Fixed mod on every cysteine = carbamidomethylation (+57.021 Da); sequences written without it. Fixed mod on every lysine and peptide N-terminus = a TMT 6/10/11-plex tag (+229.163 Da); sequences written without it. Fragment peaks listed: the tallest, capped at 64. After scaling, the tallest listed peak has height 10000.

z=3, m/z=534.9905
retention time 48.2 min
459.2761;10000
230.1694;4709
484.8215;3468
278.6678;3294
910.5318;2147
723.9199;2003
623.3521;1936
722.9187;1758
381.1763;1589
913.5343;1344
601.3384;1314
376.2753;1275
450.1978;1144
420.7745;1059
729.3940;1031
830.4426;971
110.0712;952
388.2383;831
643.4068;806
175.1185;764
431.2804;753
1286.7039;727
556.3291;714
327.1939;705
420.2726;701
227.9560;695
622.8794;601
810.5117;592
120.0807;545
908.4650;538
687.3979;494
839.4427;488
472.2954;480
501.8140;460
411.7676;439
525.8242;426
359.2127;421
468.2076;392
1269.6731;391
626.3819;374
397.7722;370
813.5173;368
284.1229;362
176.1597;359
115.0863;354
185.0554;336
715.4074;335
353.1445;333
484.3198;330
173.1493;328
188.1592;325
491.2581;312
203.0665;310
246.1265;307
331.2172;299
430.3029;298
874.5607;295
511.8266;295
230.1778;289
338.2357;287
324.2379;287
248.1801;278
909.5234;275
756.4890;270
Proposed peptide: ELEQTIQRK
Estimated confidence: strong, 90%
PTMs: only the fixed ones | Elemental formula: C64[13C]8H125N17[15N]2O21 | Bond coverage: 6 of 8 | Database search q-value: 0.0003
What each peak is:
230.1694: whole tag
601.3384: b3
376.2753: y1
729.3940: b4
830.4426: b5
643.4068: y3-NH3
622.8794: y8++
472.2954: b2
501.8140: y6++
359.2127: b1
331.2172: a1
874.5607: y5
756.4890: y4-NH3

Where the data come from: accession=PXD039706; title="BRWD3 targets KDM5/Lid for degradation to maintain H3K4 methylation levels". Species: Drosophila melanogaster. Recorded for this sample: material: embryos; time: 18-24 h after egg laying; extract: anti-HA immunoprecipitation; mixed conditions: BRWD3-HA IP and Oregon-R control IP, 3 replicates each. Cleavage enzyme: trypsin. Fragment spectra were generated by HCD and measured on Orbitrap Fusion.